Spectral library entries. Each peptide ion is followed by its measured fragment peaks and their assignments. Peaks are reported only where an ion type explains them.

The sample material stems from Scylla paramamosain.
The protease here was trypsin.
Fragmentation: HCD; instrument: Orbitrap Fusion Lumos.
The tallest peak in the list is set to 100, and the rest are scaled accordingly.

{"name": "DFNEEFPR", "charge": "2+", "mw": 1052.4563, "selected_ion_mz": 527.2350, "productMz": [102.055, 120.081, 158.092, 175.119, 216.098, 226.082, 235.108, 244.093, 245.092, 255.145, 263.103, 272.172, 373.135, 402.213, 419.240, 530.272, 548.282, 659.314, 677.324, 774.341, 791.367], "rel": [5, 48, 5, 27, 5, 5, 100, 8, 4, 26, 8, 27, 7, 5, 32, 6, 30, 9, 23, 24, 54], "annotation": ["imm E", "imm F", "y1-NH3+", "y1+", "internal NE-CO", "internal NE-H2O", "a2+", "internal NE", "b2-H2O+", "y2-NH3+", "b2+", "y2+", "internal NEE", "y3-NH3+", "y3+", "y4-H2O+", "y4+", "y5-H2O+", "y5+", "y6-NH3+", "y6+"]}
Confidence in the match: 0.99